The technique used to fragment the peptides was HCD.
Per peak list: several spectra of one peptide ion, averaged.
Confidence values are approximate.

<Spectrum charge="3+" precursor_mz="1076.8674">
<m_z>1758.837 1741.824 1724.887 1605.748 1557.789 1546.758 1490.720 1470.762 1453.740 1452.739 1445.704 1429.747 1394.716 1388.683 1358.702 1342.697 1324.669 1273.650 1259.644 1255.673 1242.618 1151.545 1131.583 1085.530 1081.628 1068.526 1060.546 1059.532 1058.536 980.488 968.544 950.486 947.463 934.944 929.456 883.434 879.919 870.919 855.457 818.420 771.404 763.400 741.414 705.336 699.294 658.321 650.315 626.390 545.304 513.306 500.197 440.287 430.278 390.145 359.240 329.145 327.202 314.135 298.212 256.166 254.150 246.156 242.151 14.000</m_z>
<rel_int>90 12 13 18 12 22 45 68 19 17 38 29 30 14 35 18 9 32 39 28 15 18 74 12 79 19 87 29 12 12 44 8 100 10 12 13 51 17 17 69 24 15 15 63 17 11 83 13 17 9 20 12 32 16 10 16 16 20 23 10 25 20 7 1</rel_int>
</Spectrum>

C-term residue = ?
Arginine (R).

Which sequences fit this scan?
KLGVDIDNLLC[Propionamide]SQPDTGEQALEIC[Carbamidomethyl]DALAR
Probability correct: 99%

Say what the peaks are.
y2 at 246.156 | int ALA at 256.166 | int PDT at 314.135 | int EQA at 329.145 | y3 at 359.240 | int C[Propionamide]SQ at 390.145 | y4 at 430.278 | int PDTGE at 500.197 | b5 at 513.306 | y5 at 545.304 | b6 at 626.390 | y6 at 705.336 | b7 at 741.414 | y7 at 818.420 | b8 at 855.457 | y16-18^2 at 870.919 | y16^2 at 879.919 | y8-18 at 929.456 | y17-18^2 at 934.944 | y8 at 947.463 | b9 at 968.544 | y9 at 1060.546 | b10 at 1081.628 | y10 at 1131.583 | y11-17 at 1242.618 | b11 at 1255.673 | y11 at 1259.644 | b12 at 1342.697 | y12 at 1388.683 | y13 at 1445.704 | b13-17 at 1453.740 | b13 at 1470.762 | y14 at 1546.758 | y16 at 1758.837

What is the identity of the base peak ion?
Assignment for m/z 947.463: y8, i.e. the last 8 residues (EICDALAR), charge 1+.

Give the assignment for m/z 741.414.
Assignment for m/z 741.414: b7, i.e. the first 7 residues (KLGVDID), charge 1+.